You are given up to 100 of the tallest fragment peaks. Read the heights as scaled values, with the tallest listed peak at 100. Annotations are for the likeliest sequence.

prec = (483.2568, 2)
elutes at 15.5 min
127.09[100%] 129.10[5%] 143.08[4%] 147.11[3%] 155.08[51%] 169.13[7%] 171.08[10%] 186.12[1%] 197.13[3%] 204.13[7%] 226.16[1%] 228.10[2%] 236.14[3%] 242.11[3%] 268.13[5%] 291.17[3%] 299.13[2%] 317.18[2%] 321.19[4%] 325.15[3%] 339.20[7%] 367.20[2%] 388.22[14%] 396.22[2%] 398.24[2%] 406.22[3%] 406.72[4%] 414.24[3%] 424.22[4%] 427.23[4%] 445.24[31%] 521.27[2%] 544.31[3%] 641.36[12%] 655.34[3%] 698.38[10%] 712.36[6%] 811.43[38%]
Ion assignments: y1 +K = 147.11; y2 +G = 204.13; y3 +S = 291.17; y4 +P = 388.22; y5 +G = 445.24; y6 +V = 544.31; y7 +P = 641.36; y7 2+ = 321.19; y8 +G = 698.38; y9 +P[Oxidation] = 811.43; y9 2+ = 406.22; b2 +GP = 155.08; b3 +P[Oxidation] = 268.13; b4 +G = 325.15; b6 +PV = 521.27; y1-H2O = 129.10; y2-H2O = 186.12; y5-H2O = 427.23; a2 = 127.09; internal P[Oxidation]G-CO = 143.08; internal PV-CO = 169.13; internal P[Oxidation]G = 171.08; internal PV = 197.13; internal GPS = 242.11; internal GPSG = 299.13; internal P[Oxidation]GPV = 367.20; internal P[Oxidation]GPVG = 424.22
Candidate peptides: {"GPP[Oxidation]GPVGPSGK": 0.90}
Modified residues: oxidation on P3
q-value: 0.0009
Precursor neutral mass: 964.499 Da
Order not fixed by the main ion series: G1-P2

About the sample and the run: The sample analysed here came from Homo sapiens. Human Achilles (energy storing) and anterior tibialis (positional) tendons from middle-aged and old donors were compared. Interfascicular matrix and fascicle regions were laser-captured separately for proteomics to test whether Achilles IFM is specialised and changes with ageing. Digested with trypsin. The data come from Q Exactive.